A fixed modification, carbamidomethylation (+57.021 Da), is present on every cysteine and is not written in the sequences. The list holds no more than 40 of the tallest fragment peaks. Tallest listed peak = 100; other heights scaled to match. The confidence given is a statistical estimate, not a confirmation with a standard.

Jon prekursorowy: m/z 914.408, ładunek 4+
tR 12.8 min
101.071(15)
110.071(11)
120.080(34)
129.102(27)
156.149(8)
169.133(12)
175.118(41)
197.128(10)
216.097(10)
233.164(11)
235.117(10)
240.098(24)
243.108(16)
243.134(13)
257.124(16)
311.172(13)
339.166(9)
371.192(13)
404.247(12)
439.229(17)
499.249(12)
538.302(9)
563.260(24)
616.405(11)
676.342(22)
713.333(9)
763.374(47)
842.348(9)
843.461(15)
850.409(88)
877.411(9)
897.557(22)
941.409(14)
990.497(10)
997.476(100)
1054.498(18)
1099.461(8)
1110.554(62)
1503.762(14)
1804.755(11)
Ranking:
1. TGGM[Oxidation]SASPHVLPDDSHM[Oxidation]DTYEQGVLFSSLCLDR [probable]
Modified residues: oxidation on M4 and oxidation on M17 | Formula: C153H236N42O56S3 | Calculated monoisotopic mass: 3653.6072 Da | Share of listed intensity explained: 63% | Bonds covered: 11 of 32 | Order not shown by the fragments: T1-G3, M4-H9, P12-V24, C30-D32
Peak labels:
imm Q 101.071
imm H 110.071
imm F 120.080
y1+ 175.118
b3+ 216.097
internal PH 235.117
y4+ 563.260
y5+ 676.342
y6+ 763.374
b9+ 842.348
y7+ 850.409
b10-CH4SO+ 877.411
b10+ 941.409
b11-CH4SO+ 990.497
y8+ 997.476
b11+ 1054.498
y9+ 1110.554

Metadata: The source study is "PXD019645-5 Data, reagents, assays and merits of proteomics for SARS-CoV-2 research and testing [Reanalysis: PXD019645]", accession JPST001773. The digestion used trypsin. Run on Orbitrap Fusion Lumos.